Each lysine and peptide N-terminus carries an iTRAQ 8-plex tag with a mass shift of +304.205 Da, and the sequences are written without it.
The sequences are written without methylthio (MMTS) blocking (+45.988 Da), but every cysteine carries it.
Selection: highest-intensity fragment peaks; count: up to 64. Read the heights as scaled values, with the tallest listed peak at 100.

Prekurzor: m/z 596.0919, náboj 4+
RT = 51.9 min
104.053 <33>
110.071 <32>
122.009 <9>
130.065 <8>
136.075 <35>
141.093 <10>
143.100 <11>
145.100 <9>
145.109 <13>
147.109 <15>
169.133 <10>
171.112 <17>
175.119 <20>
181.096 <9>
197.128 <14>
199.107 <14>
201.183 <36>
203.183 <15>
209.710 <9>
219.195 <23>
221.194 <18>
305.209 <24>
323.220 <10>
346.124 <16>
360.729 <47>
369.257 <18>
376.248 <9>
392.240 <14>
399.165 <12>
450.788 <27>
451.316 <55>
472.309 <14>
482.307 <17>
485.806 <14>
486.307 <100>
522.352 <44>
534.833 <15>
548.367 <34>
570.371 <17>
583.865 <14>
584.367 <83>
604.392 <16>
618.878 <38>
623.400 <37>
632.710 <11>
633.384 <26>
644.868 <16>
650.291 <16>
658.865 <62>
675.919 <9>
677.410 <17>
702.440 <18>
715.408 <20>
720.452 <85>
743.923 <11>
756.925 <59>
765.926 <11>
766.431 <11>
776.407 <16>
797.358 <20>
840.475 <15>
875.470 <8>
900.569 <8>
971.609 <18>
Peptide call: KYAPVCITMPTAK [0.99]
Calculated monoisotopic mass: 2380.3449 Da | Precursor mass error: -2.7 ppm | Neutral mass: 2380.338 Da | Order taken from the database: none
Assigned peaks: 104.053 immonium M, 136.075 immonium Y, 169.133 int. PV-CO, 171.112 int. PT-CO, 181.096 int. PT-H2O, 197.128 int. PV, 199.107 int. PT, 305.209 tag ion, 346.124 int. PVC, 360.729 y4 2+, 369.257 b1 2+, 450.788 b2 2+, 451.316 y1, 486.307 b3 2+, 522.352 y2, 534.833 b4 2+, 584.367 b5 2+, 623.400 y3, 658.865 b6 2+, 702.440 y4-H2O, 715.408 b7 2+, 720.452 y4, 756.925 b8-H2O 2+, 765.926 b8 2+, 766.431 b8 2+ isotope, 900.569 b2, 971.609 b3

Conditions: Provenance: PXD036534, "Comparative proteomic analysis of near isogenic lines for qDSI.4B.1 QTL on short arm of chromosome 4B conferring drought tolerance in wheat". The analysed material came from Triticum aestivum. The sample: strain: near-isogenic line pair qDSI.4B.1-8; material: flag leaf; time: 7 days after anthesis; fraction: 8. Proteolysis was carried out with trypsin. The mass spectrometer was Q Exactive HF.